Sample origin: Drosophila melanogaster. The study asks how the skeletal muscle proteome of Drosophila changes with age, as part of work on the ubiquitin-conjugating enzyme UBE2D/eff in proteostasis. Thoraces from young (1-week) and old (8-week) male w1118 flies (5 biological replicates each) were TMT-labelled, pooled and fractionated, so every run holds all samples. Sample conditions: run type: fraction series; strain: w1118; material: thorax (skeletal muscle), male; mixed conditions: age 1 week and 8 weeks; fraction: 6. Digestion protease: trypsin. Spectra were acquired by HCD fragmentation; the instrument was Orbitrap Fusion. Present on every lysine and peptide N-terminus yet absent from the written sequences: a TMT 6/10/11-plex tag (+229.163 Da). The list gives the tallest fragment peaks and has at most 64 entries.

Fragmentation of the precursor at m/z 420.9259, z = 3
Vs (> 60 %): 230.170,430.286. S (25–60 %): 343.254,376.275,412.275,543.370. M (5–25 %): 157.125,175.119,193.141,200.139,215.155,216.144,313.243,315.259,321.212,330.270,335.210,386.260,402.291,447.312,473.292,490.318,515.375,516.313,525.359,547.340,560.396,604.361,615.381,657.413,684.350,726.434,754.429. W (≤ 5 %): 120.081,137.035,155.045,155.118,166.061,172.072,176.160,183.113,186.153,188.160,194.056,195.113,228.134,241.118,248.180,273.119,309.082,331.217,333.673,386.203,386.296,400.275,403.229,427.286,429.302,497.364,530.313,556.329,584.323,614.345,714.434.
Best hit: LSLNGGNK
Posterior probability: 0.99
Modified residues: only the fixed ones; Chemical formula: C49[13C]8H99N13[15N]2O16; Bond coverage: 7 of 7; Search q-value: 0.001; Observed mass: 1259.756 Da; Order not fixed by the main ion series: none
Explained peaks: 376.275 y1, 490.318 y2, 547.340 y3, 604.361 y4, 343.254 b1, 430.286 b2, 543.370 b3, 657.413 b4, 714.434 b5, 473.292 y2-NH3, 530.313 y3-NH3, 412.275 b2-H2O, 525.359 b3-H2O, 754.429 b6-NH3, 315.259 a1, 402.291 a2, 515.375 a3, 172.072 NG internal, 200.139 LN-CO internal, 228.134 LN internal, 230.170 intact tag